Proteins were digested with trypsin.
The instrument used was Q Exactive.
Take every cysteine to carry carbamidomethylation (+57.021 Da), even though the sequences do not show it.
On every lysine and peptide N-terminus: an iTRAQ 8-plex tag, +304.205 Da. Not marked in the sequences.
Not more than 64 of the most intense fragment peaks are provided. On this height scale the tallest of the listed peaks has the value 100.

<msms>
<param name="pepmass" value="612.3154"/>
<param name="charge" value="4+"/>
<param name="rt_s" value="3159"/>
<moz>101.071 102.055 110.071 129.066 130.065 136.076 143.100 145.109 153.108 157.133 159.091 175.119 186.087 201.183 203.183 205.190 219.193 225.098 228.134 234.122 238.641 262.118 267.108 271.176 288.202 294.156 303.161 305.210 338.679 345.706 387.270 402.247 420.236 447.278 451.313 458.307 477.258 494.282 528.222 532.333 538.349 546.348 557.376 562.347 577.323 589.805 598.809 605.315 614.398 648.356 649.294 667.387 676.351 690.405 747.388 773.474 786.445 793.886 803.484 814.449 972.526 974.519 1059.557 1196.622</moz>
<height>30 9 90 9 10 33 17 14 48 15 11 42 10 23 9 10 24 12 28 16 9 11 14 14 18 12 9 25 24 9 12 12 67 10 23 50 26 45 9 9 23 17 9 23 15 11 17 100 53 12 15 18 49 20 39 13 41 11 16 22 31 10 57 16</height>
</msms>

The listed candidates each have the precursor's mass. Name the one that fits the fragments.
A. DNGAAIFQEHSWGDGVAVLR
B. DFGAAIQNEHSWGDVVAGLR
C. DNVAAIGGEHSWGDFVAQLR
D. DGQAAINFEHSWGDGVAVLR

Candidate D. Matched b and y ions per candidate: 13 for A, 10 for B, 6 for C and 18 for D.

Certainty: 99%
Matched peaks: immonium Q (101.07), immonium E (102.06), immonium H (110.07), immonium W (159.09), y1 (175.12), int GQ (186.09), int HS (225.10), int IN (228.13), int NF-CO (234.12), int NF (262.12), int EH (267.11), y2-NH3 (271.18), y2 (288.20), tag ion (305.21), y3 (387.27), b1 (420.24), y4 (458.31), b2 (477.26), int NFEH (528.22), y5 (557.38), a3 (577.32), y11-H2O(2+) (589.81), y11(2+) (598.81), b3 (605.32), y6 (614.40), a4 (648.36), b4 (676.35), b5 (747.39), y8 (786.45), y14(2+) (793.89), y9 (972.53), b7 (974.52), y10 (1059.56), y11 (1196.62)